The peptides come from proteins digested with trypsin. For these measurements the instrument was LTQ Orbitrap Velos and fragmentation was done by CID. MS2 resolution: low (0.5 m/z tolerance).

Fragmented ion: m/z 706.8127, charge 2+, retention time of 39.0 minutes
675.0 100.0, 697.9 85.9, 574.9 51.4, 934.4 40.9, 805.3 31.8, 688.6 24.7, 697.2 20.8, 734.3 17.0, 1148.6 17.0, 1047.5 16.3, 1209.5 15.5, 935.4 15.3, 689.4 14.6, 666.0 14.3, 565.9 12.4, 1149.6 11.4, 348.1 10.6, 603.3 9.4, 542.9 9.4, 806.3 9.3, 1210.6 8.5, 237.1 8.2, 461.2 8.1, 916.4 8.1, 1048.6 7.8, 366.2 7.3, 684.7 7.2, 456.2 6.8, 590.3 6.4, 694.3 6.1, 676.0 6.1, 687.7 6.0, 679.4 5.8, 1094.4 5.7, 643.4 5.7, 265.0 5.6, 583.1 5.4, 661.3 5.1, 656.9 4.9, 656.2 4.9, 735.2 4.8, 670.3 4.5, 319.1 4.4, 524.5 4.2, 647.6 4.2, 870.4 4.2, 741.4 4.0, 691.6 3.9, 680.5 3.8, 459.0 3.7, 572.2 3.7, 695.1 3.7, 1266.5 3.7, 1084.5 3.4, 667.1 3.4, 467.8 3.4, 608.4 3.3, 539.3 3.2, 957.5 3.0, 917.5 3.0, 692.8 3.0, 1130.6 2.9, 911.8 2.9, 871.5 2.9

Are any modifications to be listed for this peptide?
Yes, namely oxidation on M8.

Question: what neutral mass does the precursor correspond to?
That works out to 1411.611 Da: (m/z − 1.00728) × 2.

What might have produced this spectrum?
1. TYTIEAMM[+15.9949]HDGK - fairly confident, 90%
2. TYTIEAM[+15.9949]MHDGK - doubtful, 10%

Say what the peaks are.
319.1 -> y3; 456.2 -> y4; 603.3 -> y5; 734.3 -> y6; 805.3 -> y7; 934.4 -> y8; 467.8 -> y8++; 1047.5 -> y9; 1148.6 -> y10; 574.9 -> y10++; 366.2 -> b3; 608.4 -> b5; 679.4 -> b6; 957.5 -> b8; 1094.4 -> b9; 1209.5 -> b10; 1266.5 -> b11; 916.4 -> y8-H2O; 565.9 -> y10-H2O++; 348.1 -> b3-H2O; 461.2 -> b4-H2O; 590.3 -> b5-H2O; 661.3 -> b6-H2O; 237.1 -> a2; 697.9 -> precursor-H2O++; 735.2 -> y6 isotope; 806.3 -> y7 isotope; 917.5 -> y8-H2O isotope; 935.4 -> y8 isotope; 1048.6 -> y9 isotope; 1149.6 -> y10 isotope; 1210.6 -> b10 isotope